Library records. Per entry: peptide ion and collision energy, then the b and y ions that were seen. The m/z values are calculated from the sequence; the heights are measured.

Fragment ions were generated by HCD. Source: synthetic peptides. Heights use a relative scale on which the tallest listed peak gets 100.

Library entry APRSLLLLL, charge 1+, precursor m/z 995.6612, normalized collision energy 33
325.198 54 b3
412.230 28 b4
525.314 28 b5
638.398 28 b6
751.482 65 b7
827.571 61 y7
864.567 100 b8

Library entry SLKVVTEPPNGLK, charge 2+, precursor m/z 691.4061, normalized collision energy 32
147.113 13 y1
201.123 13 b2
329.218 14 b3
428.287 54 b4
527.355 10 b5
591.348 24 y11^2
625.367 100 y6
754.409 5 y7
757.445 9 b7
855.457 36 y8
954.525 67 y9
1053.594 37 y10
1181.689 4 y11

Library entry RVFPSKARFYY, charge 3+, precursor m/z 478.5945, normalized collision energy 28
182.081 47 y1
250.653 3 b4^2
256.177 11 b2
294.169 2 b5^2
345.145 7 y2
358.216 2 b6^2
393.735 4 b7^2
403.245 100 b3
471.785 14 b8^2
500.298 2 b4
516.269 11 y8^2
545.319 17 b9^2
587.330 45 b5
589.803 3 y9^2
626.851 71 b10^2
648.314 11 y4
715.425 2 b6
719.351 65 y5
847.446 18 y6
934.478 12 y7
1031.531 3 y8

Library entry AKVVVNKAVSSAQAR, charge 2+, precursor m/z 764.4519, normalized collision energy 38
175.119 21 y1
200.139 64 b2
246.156 2 y2
299.208 56 b3
374.215 5 y3
398.276 34 b4
445.252 6 y4
459.262 4 y9^2
497.345 13 b5
516.283 5 y10^2
532.284 10 y5
565.817 2 y11^2
611.388 6 b6
615.352 4 y12^2
619.316 39 y6
664.886 3 y13^2
718.384 54 y7
728.933 2 y14^2
789.421 97 y8
810.520 3 b8
917.516 44 y9
1031.559 100 y10
1130.628 80 y11
1229.696 39 y12
1328.765 13 y13